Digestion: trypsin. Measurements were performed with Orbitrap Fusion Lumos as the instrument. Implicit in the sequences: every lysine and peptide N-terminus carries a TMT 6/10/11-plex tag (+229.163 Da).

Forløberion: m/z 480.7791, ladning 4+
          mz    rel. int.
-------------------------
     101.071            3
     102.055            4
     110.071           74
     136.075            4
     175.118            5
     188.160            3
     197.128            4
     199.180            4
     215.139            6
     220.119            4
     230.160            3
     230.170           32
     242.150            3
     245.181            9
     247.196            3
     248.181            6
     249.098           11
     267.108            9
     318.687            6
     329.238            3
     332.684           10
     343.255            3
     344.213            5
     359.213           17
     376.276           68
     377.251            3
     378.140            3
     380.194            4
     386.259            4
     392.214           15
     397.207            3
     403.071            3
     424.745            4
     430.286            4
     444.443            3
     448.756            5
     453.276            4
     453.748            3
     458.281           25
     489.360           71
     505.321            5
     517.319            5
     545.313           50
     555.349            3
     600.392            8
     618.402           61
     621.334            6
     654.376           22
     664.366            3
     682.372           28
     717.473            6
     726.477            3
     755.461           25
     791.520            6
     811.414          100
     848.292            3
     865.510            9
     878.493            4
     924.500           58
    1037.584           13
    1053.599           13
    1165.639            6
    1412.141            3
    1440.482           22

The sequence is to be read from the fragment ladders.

Precursor record: m/z 480.7791 | charge 4+ | neutral mass 1919.087 Da.

We read the y series from the C-terminus, starting from water plus a proton (19.018):
y1 376.276: +357.258 = K(+229.16)
y2 489.360: +113.084 = L/I
y3 618.402: +129.042 = E
y4 755.461: +137.059 = H
Last y ion to MH+: 1164.63 = an unresolved gap

Start at 1.007 (a proton) and follow the b series from the N-terminus:
b1 359.213: +358.206 = E with the terminal +229.16
b2 458.281: +99.068 = V
b3 545.313: +87.032 = S
b4 682.372: +137.059 = H
b5 811.414: +129.042 = E
b6 924.500: +113.086 = L/I
b7 1037.584: +113.084 = L/I
b8 1165.639: +128.055 = Q

Assigned peptide EVSHELIQHEIK, theoretical mass 1919.088 Da. The masses do not tell L from I, so that choice is not read from the ladders.

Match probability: 99%
Ion assignments: 101.07 (Imm-Q), 102.06 (Imm-E), 110.07 (Imm-H), 230.17 (whole tag), 242.15 (int. IQ), 245.18 (y2++), 249.10 (int. HE-H2O), 267.11 (int. HE), 332.68 (b4-H2O++), 359.21 (b1), 376.28 (y1), 380.19 (int. HEL), 397.21 (b5-H2O++), 430.29 (a2), 453.75 (b6-H2O++), 458.28 (b2), 489.36 (y2), 517.32 (a3), 545.31 (b3), 555.35 (y7++), 600.39 (y3-H2O), 618.40 (y3), 654.38 (a4), 664.37 (b4-H2O), 682.37 (b4), 755.46 (y4), 811.41 (b5), 865.51 (y5-H2O), 924.50 (b6), 1037.58 (b7), 1165.64 (b8)